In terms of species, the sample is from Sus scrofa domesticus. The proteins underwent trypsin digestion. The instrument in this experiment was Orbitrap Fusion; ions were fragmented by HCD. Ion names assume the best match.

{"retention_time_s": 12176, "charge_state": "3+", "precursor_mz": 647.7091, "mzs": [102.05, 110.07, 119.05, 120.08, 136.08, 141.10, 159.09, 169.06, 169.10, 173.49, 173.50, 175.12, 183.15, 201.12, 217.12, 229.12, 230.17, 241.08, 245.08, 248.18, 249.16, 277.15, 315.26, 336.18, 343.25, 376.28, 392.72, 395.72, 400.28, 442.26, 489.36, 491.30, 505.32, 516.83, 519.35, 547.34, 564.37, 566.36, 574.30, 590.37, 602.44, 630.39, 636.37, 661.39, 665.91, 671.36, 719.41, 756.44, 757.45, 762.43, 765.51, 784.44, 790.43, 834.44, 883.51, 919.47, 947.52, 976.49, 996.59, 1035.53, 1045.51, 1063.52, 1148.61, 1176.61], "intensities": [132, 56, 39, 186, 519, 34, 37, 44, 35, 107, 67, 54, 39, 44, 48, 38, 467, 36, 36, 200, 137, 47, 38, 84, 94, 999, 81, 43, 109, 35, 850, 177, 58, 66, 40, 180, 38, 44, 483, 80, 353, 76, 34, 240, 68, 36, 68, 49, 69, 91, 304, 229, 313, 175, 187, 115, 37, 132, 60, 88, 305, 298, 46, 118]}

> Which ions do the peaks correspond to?
y1 +K(tmt) 376.28
y2 +L 489.36
y3 +I 602.44
y4 +Y 765.51
b1 +(tmt)-L 343.25
b2 +G 400.28
b3 +F 547.34
b4 +N 661.39
b5 +E 790.43
b6 +E 919.47
b7 +G 976.49
b8 +S 1063.52
b9 +L 1176.61
b8-H2O 1045.51
a1 315.26
a3 519.35
a5 762.43
a8 1035.53
a9 1148.61
internal SL 201.12
internal LY-CO 249.16
internal LY 277.15
imm(E) 102.05
imm(F) 120.08
imm(Y) 136.08
cleaved tag 230.17

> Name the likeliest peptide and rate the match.
(tmt)-LGFNEEGSLYILK(tmt) - very high, 99%
Another precursor seems to contribute: (tmt)-TENPLVLIDEVDK(tmt) (3+), giving y2 491.30, b3 574.30, y3 590.37, b4 671.36, y4 719.41, b5 784.44, y5 834.44, b6 883.51, y6 947.52, b7 996.59